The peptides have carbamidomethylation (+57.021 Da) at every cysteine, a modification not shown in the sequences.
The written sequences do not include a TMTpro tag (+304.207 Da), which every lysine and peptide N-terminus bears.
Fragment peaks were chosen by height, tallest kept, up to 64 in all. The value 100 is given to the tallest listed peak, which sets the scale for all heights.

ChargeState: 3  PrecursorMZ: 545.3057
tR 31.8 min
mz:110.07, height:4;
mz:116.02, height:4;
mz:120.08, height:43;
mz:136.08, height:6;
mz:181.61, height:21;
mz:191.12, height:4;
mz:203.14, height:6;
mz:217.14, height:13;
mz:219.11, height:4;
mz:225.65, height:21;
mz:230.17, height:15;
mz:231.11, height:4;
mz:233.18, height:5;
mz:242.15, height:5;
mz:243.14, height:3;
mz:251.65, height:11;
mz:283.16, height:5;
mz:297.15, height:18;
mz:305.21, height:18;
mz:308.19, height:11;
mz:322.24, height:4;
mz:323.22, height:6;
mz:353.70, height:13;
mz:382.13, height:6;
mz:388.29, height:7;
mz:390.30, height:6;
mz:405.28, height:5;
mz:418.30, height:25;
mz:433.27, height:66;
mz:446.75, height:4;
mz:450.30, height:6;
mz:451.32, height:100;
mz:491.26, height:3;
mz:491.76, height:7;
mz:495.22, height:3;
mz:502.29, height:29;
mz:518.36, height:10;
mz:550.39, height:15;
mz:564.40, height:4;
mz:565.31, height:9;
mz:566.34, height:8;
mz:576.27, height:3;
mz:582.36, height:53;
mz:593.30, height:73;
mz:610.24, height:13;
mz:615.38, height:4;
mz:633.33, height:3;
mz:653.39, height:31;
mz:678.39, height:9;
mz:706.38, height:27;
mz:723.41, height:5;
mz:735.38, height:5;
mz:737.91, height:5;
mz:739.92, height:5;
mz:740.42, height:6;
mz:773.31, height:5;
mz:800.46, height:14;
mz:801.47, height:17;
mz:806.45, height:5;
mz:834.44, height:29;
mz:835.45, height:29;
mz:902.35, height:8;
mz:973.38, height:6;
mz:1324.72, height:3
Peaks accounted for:
* 451.32 = y1
* 582.36 = y2
* 653.39 = y3
* 800.46 = y4
* 433.27 = b1
* 593.30 = b2
* 706.38 = b3
* 834.44 = b4
* 576.27 = b2-NH3
* 405.28 = a1
* 565.31 = a2
* 678.39 = a3
* 806.45 = a4
* 191.12 = internal-FA-CO
* 219.11 = internal-FA
* 242.15 = internal-LQ
* 120.08 = imm F
* 305.21 = tag ion
* 835.45 = b4+i
Peptide: QCLQFAMK
Confidence: confident, 99%
Error: -1.5 ppm | Bond coverage: 7 of 7 | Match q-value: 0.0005 | Organism: Homo sapiens | Residues the ladder does not order: none

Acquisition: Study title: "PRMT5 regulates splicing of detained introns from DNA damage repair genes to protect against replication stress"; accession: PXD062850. The biological material was derived from Homo sapiens. Recorded for this sample: material: Merkel cell carcinoma cells. Proteolysis: trypsin. Spectra were acquired by HCD fragmentation; the instrument was Orbitrap Eclipse.